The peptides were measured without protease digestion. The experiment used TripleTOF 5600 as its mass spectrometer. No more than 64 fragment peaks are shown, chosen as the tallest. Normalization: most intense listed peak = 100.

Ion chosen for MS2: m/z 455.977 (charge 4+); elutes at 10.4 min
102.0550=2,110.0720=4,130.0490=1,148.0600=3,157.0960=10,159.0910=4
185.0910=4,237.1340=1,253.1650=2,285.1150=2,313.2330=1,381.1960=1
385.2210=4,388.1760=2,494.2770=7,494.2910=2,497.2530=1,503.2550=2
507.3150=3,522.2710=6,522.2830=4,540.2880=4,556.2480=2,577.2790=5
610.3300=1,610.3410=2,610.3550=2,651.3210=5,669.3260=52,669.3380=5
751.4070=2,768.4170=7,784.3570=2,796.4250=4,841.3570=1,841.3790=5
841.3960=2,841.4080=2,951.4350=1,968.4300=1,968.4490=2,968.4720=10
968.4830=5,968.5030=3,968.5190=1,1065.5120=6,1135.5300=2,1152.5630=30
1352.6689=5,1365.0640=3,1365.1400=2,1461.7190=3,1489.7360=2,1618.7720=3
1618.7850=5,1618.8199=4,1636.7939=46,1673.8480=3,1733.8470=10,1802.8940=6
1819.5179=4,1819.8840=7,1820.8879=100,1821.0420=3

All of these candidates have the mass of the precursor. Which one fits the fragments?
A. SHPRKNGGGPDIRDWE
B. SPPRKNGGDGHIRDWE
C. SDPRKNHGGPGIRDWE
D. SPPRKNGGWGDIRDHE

It's D: SPPRKNGGWGDIRDHE. The counts of b and y ions that match are 3 for A, 5 for B, 5 for C and 10 for D.

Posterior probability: 98%
Matched peaks:
  148.0600 y1
  285.1150 y2
  556.2480 y4
  669.3260 y5
  784.3570 y6
  841.3790 y7
  1636.7939 y14
  1733.8470 y15
  185.0910 b2
  1152.5630 b11
  130.0490 y1-H2O
  651.3210 y5-H2O
  1618.7850 y14-H2O
  1135.5300 b11-NH3
  157.0960 a2
  1820.8879 prec
  385.2210 internal DIR
  610.3410 internal PRKNGG
  102.0550 imm. E
  110.0720 imm. H
  159.0910 imm. W